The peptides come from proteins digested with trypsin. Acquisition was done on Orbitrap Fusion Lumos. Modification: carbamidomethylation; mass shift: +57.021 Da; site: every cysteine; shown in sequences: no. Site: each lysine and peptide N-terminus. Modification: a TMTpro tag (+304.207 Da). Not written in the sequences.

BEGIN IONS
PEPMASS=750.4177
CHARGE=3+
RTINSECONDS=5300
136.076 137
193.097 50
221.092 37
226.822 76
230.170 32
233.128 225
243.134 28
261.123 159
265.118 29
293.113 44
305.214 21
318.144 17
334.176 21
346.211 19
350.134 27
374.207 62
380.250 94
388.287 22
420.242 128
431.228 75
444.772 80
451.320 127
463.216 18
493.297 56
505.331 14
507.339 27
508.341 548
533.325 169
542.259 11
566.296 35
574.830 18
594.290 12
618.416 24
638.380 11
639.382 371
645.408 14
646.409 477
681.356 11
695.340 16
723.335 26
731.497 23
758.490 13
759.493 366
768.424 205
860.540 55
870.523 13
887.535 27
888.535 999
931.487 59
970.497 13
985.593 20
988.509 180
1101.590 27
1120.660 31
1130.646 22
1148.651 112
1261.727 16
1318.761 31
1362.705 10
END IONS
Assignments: imm(Y) = 136.076, int(GY-CO) = 193.097, int(GY) = 221.092, int(PY-CO) = 233.128, int(LE) = 243.134, int(PY) = 261.123, int(YE-CO) = 265.118, int(YE) = 293.113, cleaved tag = 305.214, int(YLG) = 334.176, int(GYE) = 350.134, int(PYL) = 374.207, b1+ = 420.242, int(PYLG) = 431.228, y1+ = 451.320, int(LGYE) = 463.216, a2+ = 505.331, y2+ = 508.341, b2+ = 533.325, int(PYLGY) = 594.290, a3+ = 618.416, y3+ = 639.382, b3+ = 646.409, y9++ = 681.356, int(PYLGYE) = 723.335, a4+ = 731.497, b4+ = 759.493, y4+ = 768.424, a5+ = 860.540, b5-H2O+ = 870.523, b5+ = 888.535, y5+ = 931.487, y6-H2O+ = 970.497, b6+ = 985.593, y6+ = 988.509, y7+ = 1101.590, a7+ = 1120.660, b7-H2O+ = 1130.646, b7+ = 1148.651, b8+ = 1261.727, b9+ = 1318.761
Putative peptide: DILLEPYLGYEMGK
Estimated probability: 0.99
Formula: C92[13C]14H167N17[15N]4O29S
Error: +0.1 ppm
Matched intensity: 90%
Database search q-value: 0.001
Protein's organism: Bdellovibrio bacteriovorus
Measured neutral mass: 2248.231 Da
Stretches of unproven order: none